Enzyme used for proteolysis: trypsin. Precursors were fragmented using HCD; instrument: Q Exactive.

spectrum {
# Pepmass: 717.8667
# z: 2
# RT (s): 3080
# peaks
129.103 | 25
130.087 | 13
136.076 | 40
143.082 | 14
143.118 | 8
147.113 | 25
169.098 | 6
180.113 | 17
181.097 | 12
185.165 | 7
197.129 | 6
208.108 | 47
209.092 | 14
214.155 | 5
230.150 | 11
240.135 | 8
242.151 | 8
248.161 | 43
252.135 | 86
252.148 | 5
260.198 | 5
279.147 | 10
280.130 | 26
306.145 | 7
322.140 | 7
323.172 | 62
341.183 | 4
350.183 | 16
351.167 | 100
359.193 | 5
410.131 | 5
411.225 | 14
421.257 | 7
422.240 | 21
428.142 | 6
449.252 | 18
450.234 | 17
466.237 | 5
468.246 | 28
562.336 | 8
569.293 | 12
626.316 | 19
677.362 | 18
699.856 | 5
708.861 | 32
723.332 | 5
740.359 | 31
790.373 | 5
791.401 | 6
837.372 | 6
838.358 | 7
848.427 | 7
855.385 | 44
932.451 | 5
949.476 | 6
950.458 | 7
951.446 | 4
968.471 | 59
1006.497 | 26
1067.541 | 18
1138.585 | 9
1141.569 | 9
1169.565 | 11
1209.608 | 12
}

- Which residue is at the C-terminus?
  Lysine, K.

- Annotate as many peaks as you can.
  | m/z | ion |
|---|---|
| 129.103 | y1-18 |
| 130.087 | y1-17 |
| 136.076 | Y immonium |
| 143.082 | internal AA |
| 147.113 | y1 |
| 169.098 | internal PA |
| 208.108 | b2-18 |
| 209.092 | b2-17 |
| 230.150 | y2-18 |
| 240.135 | internal PAA |
| 242.151 | internal AAV |
| 248.161 | y2 |
| 279.147 | b3-18 |
| 280.130 | b3-17 |
| 322.140 | internal TGY |
| 350.183 | b4-18 |
| 351.167 | b4-17 |
| 411.225 | y3 |
| 449.252 | b5-18 |
| 450.234 | b5-17 |
| 468.246 | y4 |
| 562.336 | b6-18 |
| 569.293 | y5 |
| 626.316 | y6 |
| 677.362 | b7-18 |
| 708.861 | precursor-18(2+) |
| 723.332 | y7-17 |
| 740.359 | y7 |
| 791.401 | b8-18 |
| 837.372 | y8-18 |
| 838.358 | y8-17 |
| 848.427 | b9-18 |
| 855.385 | y8 |
| 949.476 | b10-18 |
| 950.458 | b10-17 |
| 951.446 | y9-17 |
| 968.471 | y9 |
| 1006.497 | b11-18 |
| 1067.541 | y10 |
| 1138.585 | y11 |
| 1169.565 | b12-18 |
| 1209.608 | y12 |

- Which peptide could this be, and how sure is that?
  QPAAVIDNGTGYTK - 99%

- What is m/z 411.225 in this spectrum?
  Identity of m/z 411.225: y3 - the last 3 residues (YTK), charge 1+.

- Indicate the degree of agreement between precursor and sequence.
  By calculation the m/z is 717.8648, which means an error of +2.6 ppm.